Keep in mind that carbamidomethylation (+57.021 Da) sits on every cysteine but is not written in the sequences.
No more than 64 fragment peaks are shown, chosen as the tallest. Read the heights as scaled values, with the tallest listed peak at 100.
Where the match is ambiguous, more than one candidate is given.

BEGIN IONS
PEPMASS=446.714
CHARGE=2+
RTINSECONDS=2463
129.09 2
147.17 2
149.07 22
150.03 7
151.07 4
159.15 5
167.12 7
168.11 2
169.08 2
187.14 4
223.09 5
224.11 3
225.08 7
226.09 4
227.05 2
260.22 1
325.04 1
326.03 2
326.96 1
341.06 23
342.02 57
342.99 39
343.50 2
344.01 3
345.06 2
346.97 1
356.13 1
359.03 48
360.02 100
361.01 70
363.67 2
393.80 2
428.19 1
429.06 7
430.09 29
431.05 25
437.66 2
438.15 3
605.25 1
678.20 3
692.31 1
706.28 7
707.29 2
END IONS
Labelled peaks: 147.17 is y1; 706.28 is y6; 187.14 is b2; 159.15 is a2; 707.29 is y6 M+1
Peptide: SVGVNCEK
Certainty: 0.90
Mods: only the fixed ones
Molecular formula: C35H61N11O14S
Explained intensity: 4%
Bond coverage: 2 of 7
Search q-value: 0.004
Organism: Mus musculus
Precursor neutral mass: 891.413 Da

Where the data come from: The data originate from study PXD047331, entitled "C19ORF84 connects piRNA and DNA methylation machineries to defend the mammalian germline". In terms of species, the sample is from Mus musculus. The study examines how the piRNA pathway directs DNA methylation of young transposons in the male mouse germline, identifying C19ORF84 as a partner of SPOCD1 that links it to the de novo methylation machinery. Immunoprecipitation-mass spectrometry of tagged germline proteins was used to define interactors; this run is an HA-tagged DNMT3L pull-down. Proteolytic enzyme: trypsin. Spectra from Orbitrap Fusion Lumos, fragmentation method HCD. Fragments were measured at unit resolution, so match them within 0.5 m/z.